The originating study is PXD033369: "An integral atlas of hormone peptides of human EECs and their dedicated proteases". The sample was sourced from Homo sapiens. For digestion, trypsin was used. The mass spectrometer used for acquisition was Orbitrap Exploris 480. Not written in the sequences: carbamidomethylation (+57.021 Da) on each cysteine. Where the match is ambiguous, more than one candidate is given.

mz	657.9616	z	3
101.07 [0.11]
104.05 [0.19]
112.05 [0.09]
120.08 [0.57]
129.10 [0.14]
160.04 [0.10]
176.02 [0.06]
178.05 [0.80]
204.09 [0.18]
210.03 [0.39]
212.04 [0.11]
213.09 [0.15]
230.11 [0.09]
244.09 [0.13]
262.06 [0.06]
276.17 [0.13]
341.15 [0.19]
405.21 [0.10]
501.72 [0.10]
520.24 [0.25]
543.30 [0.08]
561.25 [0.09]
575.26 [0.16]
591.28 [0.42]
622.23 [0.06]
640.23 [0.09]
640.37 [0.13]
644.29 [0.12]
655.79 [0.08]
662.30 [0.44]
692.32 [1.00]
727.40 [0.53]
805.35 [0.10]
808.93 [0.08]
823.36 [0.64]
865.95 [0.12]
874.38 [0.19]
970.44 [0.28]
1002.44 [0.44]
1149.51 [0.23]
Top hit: KESSETPDQFMTADETR, 99%
Modifications: none
Mass error: +5.2 ppm
Share of listed intensity explained: 66%
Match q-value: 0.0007
Source protein: CD44 antigen (CD44, P16070)
Taxon: Homo sapiens
Peptide ends: one end was not made by the enzyme
Explained peaks:
  276.17 y2
  405.21 y3
  520.24 y4
  591.28 y5
  692.32 y6
  823.36 y7
  970.44 y8
  655.79 y11^2
  561.25 b5
  662.30 b6
  874.38 b8
  1002.44 b9
  501.72 b9^2
  1149.51 b10
  575.26 b10^2
  805.35 y7-H2O
  644.29 b6-H2O
  213.09 internal PD
  244.09 internal DQ
  341.15 internal PDQ
  101.07 Q immonium
  104.05 M immonium
  120.08 F immonium